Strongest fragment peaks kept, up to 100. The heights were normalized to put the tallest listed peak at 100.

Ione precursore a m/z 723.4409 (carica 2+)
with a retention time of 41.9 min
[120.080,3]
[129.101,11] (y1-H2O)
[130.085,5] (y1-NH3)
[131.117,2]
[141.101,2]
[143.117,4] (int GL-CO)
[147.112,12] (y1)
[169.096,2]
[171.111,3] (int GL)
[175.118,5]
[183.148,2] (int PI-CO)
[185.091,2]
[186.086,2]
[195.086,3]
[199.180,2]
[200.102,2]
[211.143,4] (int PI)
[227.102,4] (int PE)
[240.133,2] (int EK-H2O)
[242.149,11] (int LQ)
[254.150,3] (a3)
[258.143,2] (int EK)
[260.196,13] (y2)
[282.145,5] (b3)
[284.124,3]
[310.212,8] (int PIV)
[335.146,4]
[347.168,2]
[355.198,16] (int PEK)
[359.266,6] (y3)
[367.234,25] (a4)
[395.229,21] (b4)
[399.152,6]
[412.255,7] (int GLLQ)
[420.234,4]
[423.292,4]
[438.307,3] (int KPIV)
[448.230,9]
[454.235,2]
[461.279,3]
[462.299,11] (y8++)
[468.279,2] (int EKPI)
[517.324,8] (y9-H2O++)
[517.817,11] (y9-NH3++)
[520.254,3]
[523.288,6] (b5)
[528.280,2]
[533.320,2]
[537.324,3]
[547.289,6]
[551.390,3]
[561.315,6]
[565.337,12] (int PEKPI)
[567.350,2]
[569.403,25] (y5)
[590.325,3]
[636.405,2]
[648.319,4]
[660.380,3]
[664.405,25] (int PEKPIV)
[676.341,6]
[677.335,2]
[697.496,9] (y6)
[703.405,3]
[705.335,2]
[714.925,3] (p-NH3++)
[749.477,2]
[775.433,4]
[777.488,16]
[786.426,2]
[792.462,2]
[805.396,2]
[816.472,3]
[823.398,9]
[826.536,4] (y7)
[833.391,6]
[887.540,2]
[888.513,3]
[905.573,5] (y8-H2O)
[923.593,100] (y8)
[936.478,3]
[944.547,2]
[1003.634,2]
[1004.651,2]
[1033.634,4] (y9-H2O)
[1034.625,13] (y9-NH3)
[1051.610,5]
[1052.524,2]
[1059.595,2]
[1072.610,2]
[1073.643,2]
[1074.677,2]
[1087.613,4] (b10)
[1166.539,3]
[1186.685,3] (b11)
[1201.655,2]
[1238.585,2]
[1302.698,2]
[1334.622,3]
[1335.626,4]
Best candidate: (-17.03)-QGLLQPEKPIVLK - 0.50; or (-17.03)-QGILQPEKPIVLK - 0.50
Mass alone cannot separate the I and L versions.
Measured neutral mass: 1444.867 Da
Likely co-fragmented peptide: GHPDLQGQPADDIFESIGDR (3+, m/z 723.01): y1 (175.12), b2 (195.09), y3 (347.17), b5 (520.25), b7 (705.34), y7 (823.40), b8 (833.39), y8 (936.48), y10 (1166.54), y12 (1334.62)

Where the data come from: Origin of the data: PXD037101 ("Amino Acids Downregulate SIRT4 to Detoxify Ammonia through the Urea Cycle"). Organism(s): Mus musculus. Conditions of this sample: material: liver; extract: carbamyl-lysine peptide immunoenrichment. The digestion used trypsin. For these measurements the instrument was Orbitrap Fusion Lumos and fragmentation was done by HCD.